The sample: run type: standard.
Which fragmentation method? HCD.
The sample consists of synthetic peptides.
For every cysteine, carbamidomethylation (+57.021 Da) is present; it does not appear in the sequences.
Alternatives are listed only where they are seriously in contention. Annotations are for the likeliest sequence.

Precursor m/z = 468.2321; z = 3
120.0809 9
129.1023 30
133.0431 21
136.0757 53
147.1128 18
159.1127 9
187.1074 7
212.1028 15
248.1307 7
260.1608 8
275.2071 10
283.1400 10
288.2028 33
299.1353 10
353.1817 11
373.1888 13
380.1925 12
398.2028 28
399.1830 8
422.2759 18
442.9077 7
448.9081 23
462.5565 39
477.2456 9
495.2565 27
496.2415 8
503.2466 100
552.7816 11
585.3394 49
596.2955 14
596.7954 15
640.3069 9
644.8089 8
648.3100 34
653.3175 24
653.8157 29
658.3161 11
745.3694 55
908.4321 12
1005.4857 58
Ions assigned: 147.11 y1, 275.21 y2, 422.28 y3, 585.34 y4, 745.37 y5, 373.19 y5²⁺, 908.43 y6, 1005.49 y7, 503.25 y7²⁺, 552.78 y8²⁺, 596.30 y9²⁺, 653.32 y10²⁺, 212.10 b2, 299.14 b3, 398.20 b4, 495.26 b5, 658.32 b6, 129.10 y1-H2O, 644.81 y10-NH3²⁺, 380.19 b4-H2O, 477.25 b5-H2O, 640.31 b6-H2O, 462.56 prec-NH3³⁺, 159.11 int. SV-CO, 187.11 int. SV, 120.08 immonium F, 133.04 immonium C(cam), 136.08 immonium Y, 596.80 y9²⁺+i, 653.82 y10²⁺+i
Shortlist:
1. PNSVPYCYFKK	confident, 99%
Modified residues: only the fixed ones | Molecular formula: C66H95N15O17S | Precursor error: -0.5 ppm | Bond coverage: 10 of 10 | Residues the ladder does not order: none